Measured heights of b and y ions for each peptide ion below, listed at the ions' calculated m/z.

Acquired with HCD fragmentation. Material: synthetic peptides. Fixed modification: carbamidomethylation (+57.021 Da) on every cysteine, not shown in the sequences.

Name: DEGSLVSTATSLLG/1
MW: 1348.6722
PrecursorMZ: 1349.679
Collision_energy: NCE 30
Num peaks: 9
245.077 18 b2
302.098 27 b3
389.130 46 b4
502.214 56 b5
601.283 100 b6
688.315 21 b7
789.362 17 b8
860.400 46 b9
961.447 15 b10

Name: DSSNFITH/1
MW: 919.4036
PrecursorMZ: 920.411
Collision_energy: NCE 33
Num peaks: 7
156.077 83 y1
203.066 7 b2
257.124 94 y2
370.208 19 y3
404.141 35 b4
517.277 17 y4
551.210 100 b5

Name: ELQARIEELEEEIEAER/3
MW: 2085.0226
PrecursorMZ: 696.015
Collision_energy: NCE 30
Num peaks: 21
175.119 33 y1
243.134 48 b2
304.162 18 y2
309.166 6 y5²⁺
371.193 9 b3
375.199 52 y3
485.254 22 b8²⁺
504.241 100 y4
541.796 8 b9²⁺
598.331 8 b5
617.325 94 y5
746.368 76 y6
822.907 20 y13²⁺
840.457 38 b7
858.426 27 y14²⁺
875.411 95 y7
922.455 44 y15²⁺
969.500 75 b8
1004.453 57 y8
1082.584 39 b9
1211.627 20 b10

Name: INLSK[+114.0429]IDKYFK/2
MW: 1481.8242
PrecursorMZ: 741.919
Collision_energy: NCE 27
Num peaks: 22
147.113 39 y1
228.134 65 b2
294.181 46 y2
341.218 14 b3
457.245 17 y3
571.814 21 y8²⁺
585.340 47 y4
595.332 9 b9²⁺
628.356 66 y9²⁺
668.867 9 b10²⁺
670.388 10 b5
685.377 100 y10²⁺
700.366 21 y5
783.472 15 b6
813.451 35 y6
898.499 22 b7
1026.594 13 b8
1055.588 31 y7
1142.620 75 y8
1189.658 28 b9
1255.704 32 y9
1336.726 37 b10

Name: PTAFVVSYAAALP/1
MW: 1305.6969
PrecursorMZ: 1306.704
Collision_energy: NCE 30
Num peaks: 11
199.108 9 b2
270.145 30 b3
300.192 2 y3
417.213 72 b4
516.282 100 b5
605.329 7 y6
615.350 66 b6
702.382 27 b7
865.445 9 b8
936.483 26 b9
1007.520 26 b10

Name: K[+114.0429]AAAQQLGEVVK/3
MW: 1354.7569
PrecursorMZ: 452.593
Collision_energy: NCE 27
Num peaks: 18
147.113 12 y1
228.632 5 b4²⁺
246.181 14 y2
292.661 25 b5²⁺
314.182 11 b2
322.703 3 y6²⁺
345.250 8 y3
356.690 9 b6²⁺
385.219 34 b3
413.233 2 b7²⁺
456.257 34 b4
474.292 8 y4
531.314 100 y5
584.315 36 b5
605.333 1 b11²⁺
644.398 51 y6
712.374 33 b6
772.456 17 y7